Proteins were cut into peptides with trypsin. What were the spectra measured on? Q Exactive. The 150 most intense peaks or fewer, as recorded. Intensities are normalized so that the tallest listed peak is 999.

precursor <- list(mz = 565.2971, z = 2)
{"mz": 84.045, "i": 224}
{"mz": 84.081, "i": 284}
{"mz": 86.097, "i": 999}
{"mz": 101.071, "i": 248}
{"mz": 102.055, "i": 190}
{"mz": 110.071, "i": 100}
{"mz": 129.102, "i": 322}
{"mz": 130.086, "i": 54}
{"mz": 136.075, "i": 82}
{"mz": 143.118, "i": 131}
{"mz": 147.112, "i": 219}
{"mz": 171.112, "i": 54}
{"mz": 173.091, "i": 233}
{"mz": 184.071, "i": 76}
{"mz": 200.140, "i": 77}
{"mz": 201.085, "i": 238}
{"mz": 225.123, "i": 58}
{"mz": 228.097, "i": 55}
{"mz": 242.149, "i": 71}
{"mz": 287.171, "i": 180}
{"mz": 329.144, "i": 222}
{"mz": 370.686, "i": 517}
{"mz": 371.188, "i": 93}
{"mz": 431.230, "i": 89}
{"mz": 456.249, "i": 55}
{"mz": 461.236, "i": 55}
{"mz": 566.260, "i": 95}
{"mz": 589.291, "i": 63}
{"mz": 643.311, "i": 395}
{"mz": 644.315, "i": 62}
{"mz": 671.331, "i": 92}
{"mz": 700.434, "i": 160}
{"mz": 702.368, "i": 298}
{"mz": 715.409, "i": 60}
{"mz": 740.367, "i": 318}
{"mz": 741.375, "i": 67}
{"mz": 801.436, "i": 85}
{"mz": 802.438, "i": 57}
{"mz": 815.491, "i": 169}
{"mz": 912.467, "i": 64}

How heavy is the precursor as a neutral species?
1128.580 Da; that is (m/z − 1.00728) times 2.

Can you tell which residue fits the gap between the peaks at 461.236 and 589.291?
The gap comes to 128.055. The residue that fits is glutamine (Q), residue mass 128.059.

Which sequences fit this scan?
- AEQVLQNAEK (99%)

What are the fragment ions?
147.11 [y1+], 461.24 [y4+], 589.29 [y5+], 702.37 [y6+], 801.44 [y7+], 201.09 [b2+], 329.14 [b3+], 129.10 [y1-H2O+], 130.09 [y1-NH3+], 912.47 [y8-NH3+], 456.25 [y8-H2O++], 173.09 [a2+], 84.05 [E-H2O immonium], 84.08 [K-NH3 immonium], 86.10 [L/I immonium], 101.07 [Q immonium], 102.06 [E immonium], 802.44 [y7+ isotope]